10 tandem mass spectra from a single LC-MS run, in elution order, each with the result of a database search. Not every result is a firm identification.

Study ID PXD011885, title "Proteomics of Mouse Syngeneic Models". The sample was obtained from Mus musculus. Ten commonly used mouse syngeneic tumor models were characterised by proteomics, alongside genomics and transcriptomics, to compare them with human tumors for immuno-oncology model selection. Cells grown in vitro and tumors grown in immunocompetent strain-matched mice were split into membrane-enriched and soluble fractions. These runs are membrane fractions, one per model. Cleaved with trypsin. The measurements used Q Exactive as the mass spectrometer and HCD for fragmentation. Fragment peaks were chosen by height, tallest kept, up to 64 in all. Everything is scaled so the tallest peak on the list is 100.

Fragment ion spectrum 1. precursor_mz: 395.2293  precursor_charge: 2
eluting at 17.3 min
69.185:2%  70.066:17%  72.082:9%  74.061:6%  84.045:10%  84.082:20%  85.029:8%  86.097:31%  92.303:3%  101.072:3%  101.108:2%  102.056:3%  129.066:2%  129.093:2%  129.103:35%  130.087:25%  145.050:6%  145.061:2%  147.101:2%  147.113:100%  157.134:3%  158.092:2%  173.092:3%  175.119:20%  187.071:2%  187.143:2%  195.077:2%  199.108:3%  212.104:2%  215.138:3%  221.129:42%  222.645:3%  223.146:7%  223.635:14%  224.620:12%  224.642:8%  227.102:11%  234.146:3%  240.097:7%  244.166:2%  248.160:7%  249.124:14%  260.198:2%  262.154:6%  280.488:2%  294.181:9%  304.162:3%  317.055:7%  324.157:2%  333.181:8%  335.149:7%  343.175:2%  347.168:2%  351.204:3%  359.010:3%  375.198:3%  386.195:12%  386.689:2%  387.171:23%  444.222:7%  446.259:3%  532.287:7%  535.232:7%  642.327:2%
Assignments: no assignments
Peptide candidates: no peptide assigned

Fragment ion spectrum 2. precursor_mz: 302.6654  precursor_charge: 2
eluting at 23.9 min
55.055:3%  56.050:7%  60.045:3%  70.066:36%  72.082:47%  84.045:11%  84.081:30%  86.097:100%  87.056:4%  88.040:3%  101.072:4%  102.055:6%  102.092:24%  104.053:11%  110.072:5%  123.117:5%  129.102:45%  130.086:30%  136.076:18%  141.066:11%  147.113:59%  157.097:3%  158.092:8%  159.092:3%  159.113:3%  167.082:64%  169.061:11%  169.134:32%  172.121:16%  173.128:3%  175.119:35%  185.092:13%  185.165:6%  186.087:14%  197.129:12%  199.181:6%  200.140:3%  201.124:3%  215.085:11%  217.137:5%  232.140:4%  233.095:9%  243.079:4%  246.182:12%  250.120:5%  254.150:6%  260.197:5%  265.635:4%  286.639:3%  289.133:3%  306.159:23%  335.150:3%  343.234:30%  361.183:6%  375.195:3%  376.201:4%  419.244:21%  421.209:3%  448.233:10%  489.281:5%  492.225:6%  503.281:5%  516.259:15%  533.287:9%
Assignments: no assignments
Peptide candidates: not identified

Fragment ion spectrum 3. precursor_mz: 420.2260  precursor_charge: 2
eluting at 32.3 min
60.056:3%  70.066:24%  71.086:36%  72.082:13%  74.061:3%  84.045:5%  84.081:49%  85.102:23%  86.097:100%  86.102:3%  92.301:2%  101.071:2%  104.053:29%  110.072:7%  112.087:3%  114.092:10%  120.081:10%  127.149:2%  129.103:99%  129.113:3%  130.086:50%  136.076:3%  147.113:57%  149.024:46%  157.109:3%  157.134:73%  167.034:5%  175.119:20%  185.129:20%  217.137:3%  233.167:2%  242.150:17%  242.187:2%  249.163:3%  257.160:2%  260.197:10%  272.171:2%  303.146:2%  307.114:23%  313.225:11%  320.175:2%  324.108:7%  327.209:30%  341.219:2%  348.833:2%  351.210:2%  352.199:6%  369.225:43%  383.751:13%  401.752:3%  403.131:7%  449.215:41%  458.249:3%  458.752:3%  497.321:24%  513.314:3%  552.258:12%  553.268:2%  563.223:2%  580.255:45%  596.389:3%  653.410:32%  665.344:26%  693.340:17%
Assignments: no assignments
Peptide candidates: unknown

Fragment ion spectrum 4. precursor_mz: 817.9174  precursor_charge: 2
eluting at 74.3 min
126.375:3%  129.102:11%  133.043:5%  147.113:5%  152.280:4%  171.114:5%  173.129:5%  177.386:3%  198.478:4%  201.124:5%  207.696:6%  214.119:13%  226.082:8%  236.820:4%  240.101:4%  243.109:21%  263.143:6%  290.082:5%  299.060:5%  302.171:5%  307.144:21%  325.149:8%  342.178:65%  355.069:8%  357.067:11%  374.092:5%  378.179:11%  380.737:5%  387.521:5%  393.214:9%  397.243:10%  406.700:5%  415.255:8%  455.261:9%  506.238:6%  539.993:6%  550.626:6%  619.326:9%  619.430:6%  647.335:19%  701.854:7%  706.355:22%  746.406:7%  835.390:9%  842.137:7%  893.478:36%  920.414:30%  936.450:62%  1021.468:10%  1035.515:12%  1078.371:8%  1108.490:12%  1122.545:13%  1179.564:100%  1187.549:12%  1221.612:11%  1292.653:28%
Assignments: no assignments
Peptide candidates: not identified

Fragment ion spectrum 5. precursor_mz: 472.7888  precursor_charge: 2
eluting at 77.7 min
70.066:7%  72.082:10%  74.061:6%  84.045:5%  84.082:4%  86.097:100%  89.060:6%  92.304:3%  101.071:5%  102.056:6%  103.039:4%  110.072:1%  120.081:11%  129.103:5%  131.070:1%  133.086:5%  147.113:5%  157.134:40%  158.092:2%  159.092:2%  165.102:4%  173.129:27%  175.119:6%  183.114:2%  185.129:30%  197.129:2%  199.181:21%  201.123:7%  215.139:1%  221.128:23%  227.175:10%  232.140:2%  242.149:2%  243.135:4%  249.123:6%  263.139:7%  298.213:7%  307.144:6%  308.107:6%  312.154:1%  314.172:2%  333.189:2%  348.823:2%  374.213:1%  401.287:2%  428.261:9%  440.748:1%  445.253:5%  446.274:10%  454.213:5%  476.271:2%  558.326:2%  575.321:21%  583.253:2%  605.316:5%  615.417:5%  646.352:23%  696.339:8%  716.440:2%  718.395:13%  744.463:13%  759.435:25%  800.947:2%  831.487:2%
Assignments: 175.119 -> y1 +R; 232.140 -> y2 +G; 333.189 -> y3 +T; 446.274 -> y4 +L; 575.321 -> y5 +E; 646.352 -> y6 +A; 759.435 -> y7 +L; 185.129 -> b2 +AI; 298.213 -> b3 +L; 158.092 -> y1-17; 428.261 -> y4-18; 157.134 -> a2; 197.129 -> LT-18 internal; 199.181 -> IL-28 internal; 215.139 -> LT internal; 227.175 -> IL internal; 243.135 -> EL internal; 314.172 -> LAE internal; 74.061 -> immonium T; 84.045 -> immonium E-18; 86.097 -> immonium L/I; 102.056 -> immonium E
Peptide candidates: {"AILAELTGR picked at isotope +1": "90%"}

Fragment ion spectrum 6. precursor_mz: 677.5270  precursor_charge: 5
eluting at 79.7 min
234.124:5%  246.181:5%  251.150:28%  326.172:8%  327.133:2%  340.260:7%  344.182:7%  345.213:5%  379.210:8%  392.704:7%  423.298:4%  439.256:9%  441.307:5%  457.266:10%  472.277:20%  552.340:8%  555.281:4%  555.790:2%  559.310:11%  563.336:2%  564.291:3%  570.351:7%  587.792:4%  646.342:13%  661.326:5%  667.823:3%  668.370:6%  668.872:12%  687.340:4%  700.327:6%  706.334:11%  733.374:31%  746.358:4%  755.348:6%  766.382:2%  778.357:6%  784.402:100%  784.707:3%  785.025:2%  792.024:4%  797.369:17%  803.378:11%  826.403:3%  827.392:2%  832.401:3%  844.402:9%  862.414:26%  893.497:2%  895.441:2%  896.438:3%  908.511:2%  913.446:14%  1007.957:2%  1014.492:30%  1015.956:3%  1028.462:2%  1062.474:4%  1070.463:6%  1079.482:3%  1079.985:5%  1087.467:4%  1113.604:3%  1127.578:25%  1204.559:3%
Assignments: no assignments
Peptide candidates: unidentified

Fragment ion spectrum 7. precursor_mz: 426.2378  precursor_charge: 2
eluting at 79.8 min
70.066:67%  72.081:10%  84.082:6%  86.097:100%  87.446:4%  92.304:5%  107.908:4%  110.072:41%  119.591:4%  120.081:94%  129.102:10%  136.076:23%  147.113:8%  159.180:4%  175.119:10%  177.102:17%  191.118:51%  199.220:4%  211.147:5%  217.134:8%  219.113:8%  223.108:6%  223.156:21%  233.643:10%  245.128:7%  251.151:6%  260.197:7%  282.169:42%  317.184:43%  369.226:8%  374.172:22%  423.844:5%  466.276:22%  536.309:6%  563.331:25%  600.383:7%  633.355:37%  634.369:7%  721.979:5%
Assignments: no assignments
Peptide candidates: no reliable match

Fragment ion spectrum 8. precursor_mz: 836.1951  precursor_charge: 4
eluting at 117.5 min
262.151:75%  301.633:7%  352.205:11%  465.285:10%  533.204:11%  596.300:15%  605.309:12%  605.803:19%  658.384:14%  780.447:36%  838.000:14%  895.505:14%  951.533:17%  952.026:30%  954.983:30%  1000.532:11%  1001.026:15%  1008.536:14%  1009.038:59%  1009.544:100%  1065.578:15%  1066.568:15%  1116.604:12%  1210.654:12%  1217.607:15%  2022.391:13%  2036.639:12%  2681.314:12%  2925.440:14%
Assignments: no assignments
Peptide candidates: unassigned

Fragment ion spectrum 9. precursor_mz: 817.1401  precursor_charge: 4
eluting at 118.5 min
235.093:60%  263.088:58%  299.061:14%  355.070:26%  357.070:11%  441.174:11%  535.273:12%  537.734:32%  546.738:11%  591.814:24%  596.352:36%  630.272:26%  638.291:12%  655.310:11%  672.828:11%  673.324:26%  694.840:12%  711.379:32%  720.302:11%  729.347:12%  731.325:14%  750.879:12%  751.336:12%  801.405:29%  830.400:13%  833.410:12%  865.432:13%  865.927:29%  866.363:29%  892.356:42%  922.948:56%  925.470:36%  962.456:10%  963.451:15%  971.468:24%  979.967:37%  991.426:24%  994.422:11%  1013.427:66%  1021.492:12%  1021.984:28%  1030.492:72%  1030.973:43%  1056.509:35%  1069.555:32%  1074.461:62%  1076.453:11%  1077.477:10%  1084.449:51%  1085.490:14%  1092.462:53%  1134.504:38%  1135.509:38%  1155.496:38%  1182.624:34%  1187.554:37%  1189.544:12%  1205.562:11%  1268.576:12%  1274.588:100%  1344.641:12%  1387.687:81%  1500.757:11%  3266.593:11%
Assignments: no assignments
Peptide candidates: unknown

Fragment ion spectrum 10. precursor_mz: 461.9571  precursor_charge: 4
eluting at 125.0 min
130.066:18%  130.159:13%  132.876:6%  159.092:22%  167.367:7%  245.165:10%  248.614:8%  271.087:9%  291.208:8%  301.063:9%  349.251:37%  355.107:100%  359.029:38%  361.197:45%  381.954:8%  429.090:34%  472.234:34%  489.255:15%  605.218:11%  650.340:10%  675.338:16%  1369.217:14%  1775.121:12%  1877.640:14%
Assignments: no assignments
Peptide candidates: none found